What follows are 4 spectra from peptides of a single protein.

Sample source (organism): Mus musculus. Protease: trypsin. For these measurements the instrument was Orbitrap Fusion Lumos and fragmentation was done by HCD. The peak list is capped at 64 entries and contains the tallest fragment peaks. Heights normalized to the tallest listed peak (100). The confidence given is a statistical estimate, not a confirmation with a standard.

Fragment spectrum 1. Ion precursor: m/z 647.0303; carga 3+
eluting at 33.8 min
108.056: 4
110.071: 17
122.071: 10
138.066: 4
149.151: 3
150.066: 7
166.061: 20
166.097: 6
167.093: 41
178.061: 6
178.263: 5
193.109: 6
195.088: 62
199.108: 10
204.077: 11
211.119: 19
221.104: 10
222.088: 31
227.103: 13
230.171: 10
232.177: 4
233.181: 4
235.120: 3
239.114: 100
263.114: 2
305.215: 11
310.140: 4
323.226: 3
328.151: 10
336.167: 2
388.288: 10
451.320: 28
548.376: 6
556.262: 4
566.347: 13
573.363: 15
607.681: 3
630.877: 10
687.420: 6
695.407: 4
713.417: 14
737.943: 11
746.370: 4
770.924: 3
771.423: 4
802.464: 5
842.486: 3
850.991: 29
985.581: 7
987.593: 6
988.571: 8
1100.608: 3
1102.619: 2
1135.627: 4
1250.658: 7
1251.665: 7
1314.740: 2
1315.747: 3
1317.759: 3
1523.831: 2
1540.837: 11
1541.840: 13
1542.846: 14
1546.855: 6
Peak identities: y1 +K[TMTpro] at 451.320, y2 +D at 566.347, y3 +F at 713.417, y4^2 +K[TMTpro] at 573.363, y5^2 +D at 630.877, y6^2 +L at 687.420, y7^2 +T at 737.943, y8^2 +E at 802.464, y9^2 +P at 850.991, b2 +TH at 239.114, b3 +P at 336.167, y3-18 at 695.407, y9-17^2 at 842.486, b2-18 at 221.104, a2 at 211.119, internal-PE-28 at 199.108, internal-PE at 227.103, internal-HP at 235.120, internal-PET-18 at 310.140, internal-PET at 328.151, internal-PETLD at 556.262, internal-PETLDK[TMTpro] at 988.571, Imm-H at 110.071, cleaved tag at 305.215
ID: THPETLDK[TMTpro]FDK[TMTpro] - firm

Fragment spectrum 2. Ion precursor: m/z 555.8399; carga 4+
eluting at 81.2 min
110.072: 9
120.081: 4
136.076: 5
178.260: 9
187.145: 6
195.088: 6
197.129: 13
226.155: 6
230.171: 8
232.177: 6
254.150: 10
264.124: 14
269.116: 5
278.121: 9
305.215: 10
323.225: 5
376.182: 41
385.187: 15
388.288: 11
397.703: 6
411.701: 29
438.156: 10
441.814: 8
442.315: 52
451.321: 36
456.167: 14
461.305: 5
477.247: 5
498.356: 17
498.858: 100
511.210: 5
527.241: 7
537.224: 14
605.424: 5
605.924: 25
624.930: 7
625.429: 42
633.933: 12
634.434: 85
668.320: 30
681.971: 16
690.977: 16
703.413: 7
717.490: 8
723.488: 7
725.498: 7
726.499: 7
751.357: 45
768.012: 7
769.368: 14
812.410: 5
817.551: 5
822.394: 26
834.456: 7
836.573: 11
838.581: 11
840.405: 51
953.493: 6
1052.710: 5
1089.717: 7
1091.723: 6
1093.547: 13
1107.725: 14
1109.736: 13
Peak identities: y1 +K[TMTpro] at 451.321, y2^2 +K[TMTpro] at 442.315, y3^2 +L at 498.858, y5^2 +TI at 605.924, y6^2 +G at 634.434, y7^2 +L at 690.977, y8^2 +A at 726.499, b2 +HG at 195.088, b4 +C[Carbamidomethyl]T at 456.167, b5^2 +V at 278.121, b6 +L at 668.320, b7 +T at 769.368, b7^2 at 385.187, b8 +A at 840.405, b9 +L at 953.493, b9^2 at 477.247, y6-18^2 at 625.429, y7-18^2 at 681.971, y8-18^2 at 717.490, y9-18^2 at 768.012, b4-18 at 438.156, b5-18 at 537.224, b5-18^2 at 269.116, b7-18 at 751.357, b7-18^2 at 376.182, b8-18 at 822.394, b8-18^2 at 411.701, b11-18 at 1093.547, a8 at 812.410, Imm-H at 110.072, cleaved tag at 305.215
ID: HGC[Carbamidomethyl]TVLTALGTILK[TMTpro]K[TMTpro] - firm

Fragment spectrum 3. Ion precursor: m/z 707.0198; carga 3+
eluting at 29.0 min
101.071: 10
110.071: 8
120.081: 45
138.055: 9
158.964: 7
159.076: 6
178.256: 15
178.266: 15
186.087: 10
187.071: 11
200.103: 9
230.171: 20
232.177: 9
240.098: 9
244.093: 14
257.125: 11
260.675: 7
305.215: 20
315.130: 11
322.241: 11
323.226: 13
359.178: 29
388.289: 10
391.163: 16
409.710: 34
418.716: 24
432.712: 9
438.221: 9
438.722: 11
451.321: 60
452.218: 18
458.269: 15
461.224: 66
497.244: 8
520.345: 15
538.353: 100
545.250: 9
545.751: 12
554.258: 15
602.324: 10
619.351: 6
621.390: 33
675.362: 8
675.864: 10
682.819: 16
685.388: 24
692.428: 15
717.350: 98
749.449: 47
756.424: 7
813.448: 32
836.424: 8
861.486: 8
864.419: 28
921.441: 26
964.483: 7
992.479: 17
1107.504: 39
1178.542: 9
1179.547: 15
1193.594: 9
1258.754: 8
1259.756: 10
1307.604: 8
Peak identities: y1 +K[TMTpro] at 451.321, y2 +S at 538.353, y3 +M[Oxidation] at 685.388, y4 +A at 756.424, y5 +G at 813.448, b1 +[TMTpro]-H[Oxidation] at 458.269, b3 +SG at 602.324, b4 +D at 717.350, b4^2 at 359.178, b5 +F at 864.419, b5^2 at 432.712, b6 +G at 921.441, b6^2 at 461.224, b7 +A at 992.479, b8 +D at 1107.504, b8^2 at 554.258, b9 +A at 1178.542, y2-18 at 520.345, y2-18^2 at 260.675, y3-64 at 621.390, y4-64 at 692.428, y5-64 at 749.449, b6-18^2 at 452.218, b8-18^2 at 545.250, a5 at 836.424, a7 at 964.483, internal-AD-28 at 159.076, internal-QG at 186.087, internal-AD at 187.071, internal-AQ at 200.103, internal-GAD at 244.093, internal-AQG at 257.125, internal-DAQ at 315.130, internal-DFGA at 391.163, Imm-Q at 101.071, Imm-H at 110.071, Imm-F at 120.081, cleaved tag at 305.215, b8-18^2 M+1 at 545.751
ID: [TMTpro]-H[Oxidation]SGDFGADAQGAM[Oxidation]SK[TMTpro] - good

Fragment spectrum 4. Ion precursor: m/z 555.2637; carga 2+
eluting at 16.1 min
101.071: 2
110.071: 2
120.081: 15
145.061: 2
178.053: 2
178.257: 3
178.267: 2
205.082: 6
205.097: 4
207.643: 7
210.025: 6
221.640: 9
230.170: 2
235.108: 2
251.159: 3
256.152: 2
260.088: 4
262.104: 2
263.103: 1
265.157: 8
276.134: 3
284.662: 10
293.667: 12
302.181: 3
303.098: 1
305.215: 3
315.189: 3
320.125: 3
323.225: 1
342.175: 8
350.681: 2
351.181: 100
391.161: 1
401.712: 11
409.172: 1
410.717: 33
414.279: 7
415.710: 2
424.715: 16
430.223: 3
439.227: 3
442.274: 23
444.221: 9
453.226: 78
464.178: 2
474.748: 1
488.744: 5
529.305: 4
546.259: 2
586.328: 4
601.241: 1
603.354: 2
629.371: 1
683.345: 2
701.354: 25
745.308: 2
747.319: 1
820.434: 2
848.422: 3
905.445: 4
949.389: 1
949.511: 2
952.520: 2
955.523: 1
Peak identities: y2 +AD at 205.082, y3 +G at 262.104, y4 +F at 409.172, b1 +[TMTpro]-H at 442.274, b2 +S at 529.305, b3 +G at 586.328, b4 +D at 701.354, b4^2 at 351.181, b5 +F at 848.422, b5^2 at 424.715, b6 +G at 905.445, b6^2 at 453.226, b7^2 +A at 488.744, y4-18 at 391.161, b4-18 at 683.345, b4-18^2 at 342.175, b5-18^2 at 415.710, b6-18^2 at 444.221, a1 at 414.279, p-18^2 at 546.259, internal-SG at 145.061, internal-FG at 205.097, internal-DF-28 at 235.108, internal-SGD at 260.088, internal-DF at 263.103, internal-FGA at 276.134, internal-GDF at 320.125, Imm-H at 110.071, Imm-F at 120.081, cleaved tag at 305.215
ID: [TMTpro]-HSGDFGAD - firm

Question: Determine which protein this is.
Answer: Myoglobin (Mb, P04247).

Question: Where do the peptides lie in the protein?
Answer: THPETLDKFDK (36-46), HGCTVLTALGTILKK (65-79), HSGDFGAD (120-127), HSGDFGADAQGAMSK (120-134).

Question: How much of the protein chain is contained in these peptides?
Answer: The protein has 154 residues and they cover 41 of them (27%).